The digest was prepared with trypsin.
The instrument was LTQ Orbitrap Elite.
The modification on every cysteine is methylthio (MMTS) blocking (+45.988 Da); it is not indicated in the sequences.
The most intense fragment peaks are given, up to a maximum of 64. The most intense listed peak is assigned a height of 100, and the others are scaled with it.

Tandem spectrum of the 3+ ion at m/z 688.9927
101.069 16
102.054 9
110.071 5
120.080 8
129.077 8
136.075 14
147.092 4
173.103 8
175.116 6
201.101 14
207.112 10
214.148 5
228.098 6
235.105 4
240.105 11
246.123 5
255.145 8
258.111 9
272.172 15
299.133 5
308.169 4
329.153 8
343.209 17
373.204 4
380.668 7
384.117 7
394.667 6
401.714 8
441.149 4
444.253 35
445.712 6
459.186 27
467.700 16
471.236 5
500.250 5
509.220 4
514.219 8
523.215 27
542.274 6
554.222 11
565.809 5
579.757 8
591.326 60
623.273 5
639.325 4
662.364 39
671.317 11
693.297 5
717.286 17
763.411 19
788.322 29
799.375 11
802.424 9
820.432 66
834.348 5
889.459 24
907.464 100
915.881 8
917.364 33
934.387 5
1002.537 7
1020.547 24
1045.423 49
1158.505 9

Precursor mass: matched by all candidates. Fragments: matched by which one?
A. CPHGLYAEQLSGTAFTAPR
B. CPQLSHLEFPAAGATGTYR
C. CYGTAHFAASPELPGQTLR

CPHGLYAEQLSGTAFTAPR, option A. Looking at matched b and y ions, we get 23 for A, 1 for B and 1 for C.

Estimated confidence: 0.99
Fragment assignments: y1 (175.116), y2 (272.172), y3 (343.209), y4 (444.253), y5 (591.326), y6 (662.364), y7 (763.411), y8 (820.432), y9 (907.464), y10 (1020.547), y12^2+ (639.325), b3 (384.117), b5 (554.222), b6 (717.286), b7 (788.322), b7^2+ (394.667), b8 (917.364), b8^2+ (459.186), b9 (1045.423), b9^2+ (523.215), b10 (1158.505), b10^2+ (579.757), b11^2+ (623.273), y2-NH3 (255.145), y7-H2O^2+ (373.204), y8-H2O (802.424), y8-H2O^2+ (401.714), y9-H2O (889.459), y10-H2O (1002.537), b13-H2O^2+ (693.297), int(YA-CO) (207.112), int(YA) (235.105), int(HGL) (308.169), int(HGLY) (471.236), imm(Q) (101.069), imm(E) (102.054), imm(H) (110.071), imm(F) (120.080), imm(Y) (136.075)